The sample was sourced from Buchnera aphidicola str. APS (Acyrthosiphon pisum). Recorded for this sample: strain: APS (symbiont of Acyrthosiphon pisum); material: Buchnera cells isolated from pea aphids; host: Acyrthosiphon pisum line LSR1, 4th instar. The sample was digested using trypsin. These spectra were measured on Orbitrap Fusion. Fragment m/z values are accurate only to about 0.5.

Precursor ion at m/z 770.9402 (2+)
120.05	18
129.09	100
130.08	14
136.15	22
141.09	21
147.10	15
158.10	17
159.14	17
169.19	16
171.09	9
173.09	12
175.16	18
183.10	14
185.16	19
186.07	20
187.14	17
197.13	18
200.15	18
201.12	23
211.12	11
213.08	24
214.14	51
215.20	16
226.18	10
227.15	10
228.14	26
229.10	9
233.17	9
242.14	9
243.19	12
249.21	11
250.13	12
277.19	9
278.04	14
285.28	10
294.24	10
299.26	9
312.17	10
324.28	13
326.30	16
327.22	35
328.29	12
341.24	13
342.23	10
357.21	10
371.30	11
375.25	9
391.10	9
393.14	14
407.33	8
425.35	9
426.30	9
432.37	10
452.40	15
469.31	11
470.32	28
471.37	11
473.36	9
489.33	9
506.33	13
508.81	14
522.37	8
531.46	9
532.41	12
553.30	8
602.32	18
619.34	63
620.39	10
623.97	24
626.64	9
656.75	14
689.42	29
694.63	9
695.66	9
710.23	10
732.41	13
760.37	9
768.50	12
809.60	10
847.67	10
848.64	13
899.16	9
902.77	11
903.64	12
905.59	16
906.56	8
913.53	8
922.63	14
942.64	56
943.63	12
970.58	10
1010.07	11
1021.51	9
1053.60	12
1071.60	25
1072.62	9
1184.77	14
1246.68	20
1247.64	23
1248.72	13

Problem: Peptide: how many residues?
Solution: The peptide has 13 residues.

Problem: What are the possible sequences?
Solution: DIKIEPLLPNNFK
Probability correct: 99%
Also possible: none in contention

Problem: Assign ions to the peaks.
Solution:
imm F	120.05
y1-H2O+	129.09
y1+	147.10
a2+	201.12
b2-H2O+	211.12
b2+	229.10
y2-NH3+	277.19
y2+	294.24
b3+	357.21
b4-H2O+	452.40
b4+	470.32
b4+ isotope	471.37
y4+	522.37
y5-NH3+	602.32
y5+	619.34
y5+ isotope	620.39
y6+	732.41
b8-NH3+	905.59
b8-NH3+ isotope	906.56
b8+	922.63
y8+	942.64
y8+ isotope	943.63
y9-H2O+	1053.60
y9+	1071.60
y9+ isotope	1072.62
y10+	1184.77
b11+	1247.64
b11+ isotope	1248.72

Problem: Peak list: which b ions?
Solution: b2, b3, b4, b8 and b11.

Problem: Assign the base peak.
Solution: The m/z 129.09 peak is y1-H2O+, meaning the last residue (K), charge 1+ after loss of water.

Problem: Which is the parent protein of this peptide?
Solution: Bifunctional aspartokinase/homoserine dehydrogenase (thrA, P57290), residues 699 to 711.